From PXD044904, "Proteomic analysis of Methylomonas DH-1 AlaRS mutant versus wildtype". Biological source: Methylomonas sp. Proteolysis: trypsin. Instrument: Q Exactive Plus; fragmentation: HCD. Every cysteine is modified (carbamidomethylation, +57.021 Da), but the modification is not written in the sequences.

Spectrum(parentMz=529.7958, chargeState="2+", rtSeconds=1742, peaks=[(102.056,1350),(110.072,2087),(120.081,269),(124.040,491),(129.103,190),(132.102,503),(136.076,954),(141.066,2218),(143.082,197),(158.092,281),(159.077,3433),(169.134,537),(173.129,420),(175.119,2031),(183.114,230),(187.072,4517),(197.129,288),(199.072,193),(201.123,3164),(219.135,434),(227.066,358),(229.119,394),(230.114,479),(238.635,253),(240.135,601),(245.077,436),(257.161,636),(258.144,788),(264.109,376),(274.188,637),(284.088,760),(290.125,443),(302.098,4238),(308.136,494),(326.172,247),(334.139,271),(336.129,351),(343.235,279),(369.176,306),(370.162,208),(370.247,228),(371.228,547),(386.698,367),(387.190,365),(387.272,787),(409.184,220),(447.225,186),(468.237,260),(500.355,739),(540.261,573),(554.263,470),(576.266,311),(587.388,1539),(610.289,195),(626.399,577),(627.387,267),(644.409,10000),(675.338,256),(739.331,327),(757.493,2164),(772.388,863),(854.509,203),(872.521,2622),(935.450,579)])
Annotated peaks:
immonium E 102.056
y1-NH3 158.092
a2 159.077
internal SL-CO 173.129
y1 175.119
internal SL-H2O 183.114
b2 187.072
internal SL 201.123
internal ED-H2O 227.066
internal DI 229.119
internal IGS-H2O 240.135
internal ED 245.077
y2-NH3 257.161
internal IGS 258.144
y2 274.188
b3-H2O 284.088
b3 302.098
y3-NH3 370.247
internal IGSL 371.228
y3 387.272
y4 500.355
y5 587.388
y6-H2O 626.399
y6-NH3 627.387
y6 644.409
y7 757.493
y8-H2O 854.509
y8 872.521
Best candidate: GEDIGSLIVR
Confidence in the match: very strong, 99%
Modified residues: none
Share of listed intensity explained: 72%
Cleavages seen: 8 of 9
Source protein: Uridylate kinase (pyrH, A0A177ND81)
Precursor neutral mass: 1057.577 Da
Order not fixed by the main ion series: G1-E2